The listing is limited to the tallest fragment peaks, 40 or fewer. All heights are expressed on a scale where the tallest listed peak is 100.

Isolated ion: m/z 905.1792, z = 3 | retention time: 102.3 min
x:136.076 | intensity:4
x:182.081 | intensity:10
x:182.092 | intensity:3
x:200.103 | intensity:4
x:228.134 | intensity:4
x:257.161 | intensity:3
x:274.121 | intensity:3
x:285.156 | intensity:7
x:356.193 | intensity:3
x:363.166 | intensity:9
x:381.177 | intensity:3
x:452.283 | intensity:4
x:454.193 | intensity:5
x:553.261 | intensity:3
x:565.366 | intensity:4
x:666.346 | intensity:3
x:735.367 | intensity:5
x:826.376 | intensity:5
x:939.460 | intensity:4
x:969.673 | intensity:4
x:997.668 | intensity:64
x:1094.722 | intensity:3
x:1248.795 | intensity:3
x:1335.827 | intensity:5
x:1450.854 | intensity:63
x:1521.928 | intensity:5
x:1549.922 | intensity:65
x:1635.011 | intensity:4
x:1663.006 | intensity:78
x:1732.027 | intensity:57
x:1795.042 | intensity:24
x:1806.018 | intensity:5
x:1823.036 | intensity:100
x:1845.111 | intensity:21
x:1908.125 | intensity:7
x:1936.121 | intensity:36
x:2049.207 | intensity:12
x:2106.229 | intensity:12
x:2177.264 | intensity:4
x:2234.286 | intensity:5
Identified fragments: [(182.081, "y1"), (381.177, "y3"), (452.283, "b1"), (565.366, "b2"), (997.668, "b3"), (1094.722, "b4"), (1248.795, "b6"), (1335.827, "b7"), (1450.854, "b8"), (1549.922, "b9"), (1663.006, "b10"), (1823.036, "b11"), (1936.121, "b12"), (2049.207, "b13"), (2106.229, "b14"), (2177.264, "b15"), (2234.286, "b16"), (363.166, "y3-H2O"), (1806.018, "b11-NH3"), (969.673, "a3"), (1521.928, "a9"), (1635.011, "a10"), (1795.042, "a11"), (1908.125, "a12"), (200.103, "internal QA"), (228.134, "internal VQ"), (274.121, "internal LC(cam)"), (285.156, "internal GVQ"), (356.193, "internal AGVQ"), (454.193, "internal PPGSD"), (553.261, "internal PPGSDV"), (136.076, "Imm-Y")]
Shortlist: {"(tmtpro)-FLK(tmtpro)PPGSDVLC(cam)ILGAGVQAY": "almost certain, 99%"}
Mods: a TMTpro tag on the N-terminus, a TMTpro tag on K3 and carbamidomethylation on C11
Formula: C113[13C]14H203N25[15N]4O33S
Mass error: -0.4 ppm
Matched intensity: 85%
Cleavages seen: 17 of 19
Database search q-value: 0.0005
Observed mass: 2712.516 Da
Termini: one end was not made by the enzyme

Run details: Sample species: Rattus norvegicus. Recorded for this sample: material: hippocampus; time: young adult (8 weeks old at start); tmt mix: ethanol gavage and water gavage rats; fraction: 24. Digestion enzyme: trypsin. The spectra were recorded on Q Exactive HF.